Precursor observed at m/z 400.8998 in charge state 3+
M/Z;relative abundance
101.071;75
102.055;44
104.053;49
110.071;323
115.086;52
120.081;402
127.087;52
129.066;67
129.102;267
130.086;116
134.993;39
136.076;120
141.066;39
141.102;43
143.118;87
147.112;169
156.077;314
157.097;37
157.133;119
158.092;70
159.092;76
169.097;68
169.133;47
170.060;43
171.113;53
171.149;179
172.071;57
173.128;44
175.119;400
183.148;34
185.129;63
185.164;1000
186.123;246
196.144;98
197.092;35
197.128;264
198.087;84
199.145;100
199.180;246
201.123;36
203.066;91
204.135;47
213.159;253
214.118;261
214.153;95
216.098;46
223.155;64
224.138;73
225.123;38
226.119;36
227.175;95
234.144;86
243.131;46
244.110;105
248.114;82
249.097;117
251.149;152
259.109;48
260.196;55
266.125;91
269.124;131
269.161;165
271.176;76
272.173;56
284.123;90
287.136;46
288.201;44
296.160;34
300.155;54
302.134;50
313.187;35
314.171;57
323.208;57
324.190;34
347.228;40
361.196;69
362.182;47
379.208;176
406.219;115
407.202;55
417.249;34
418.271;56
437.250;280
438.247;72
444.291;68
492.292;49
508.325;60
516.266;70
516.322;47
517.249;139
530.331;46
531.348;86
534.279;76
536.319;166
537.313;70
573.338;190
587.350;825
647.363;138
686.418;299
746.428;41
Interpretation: QLVNVIQHLH, 99%
PTMs: none | Elemental formula: C54H89N17O14 | Monoisotopic mass: 1199.6775 Da | Mass error: +0.1 ppm | Share of listed intensity explained: 20% | Bonds covered: 6 of 9 | Source protein: Protein kinase domain-containing protein (PCOR1329_LOCUS59498, A0ABN9VMV3) | Residues: 213-222
Annotation:
110.071  imm. H
156.077  y1
437.250  b4-H2O
536.319  b5-H2O
269.161  y2
251.149  y2-H2O
517.249  y4-NH3
647.363  y5
406.219  y3
214.153  a2
534.279  y4
101.071  a1
224.138  b2-H2O
516.266  y4-H2O
323.208  b3-H2O
746.428  y6
225.123  b2-NH3

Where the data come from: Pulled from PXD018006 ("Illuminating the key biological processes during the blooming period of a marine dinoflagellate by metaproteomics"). The biological material was derived from Prorocentrum donghaiense. Sample conditions: material: cells (field phytoplankton); setting: coastal sea, dinoflagellate bloom area; extract: tryptic peptides, high-pH reversed-phase fraction. The proteins had been digested by trypsin. Spectra were recorded on Q Exactive HF using HCD fragmentation.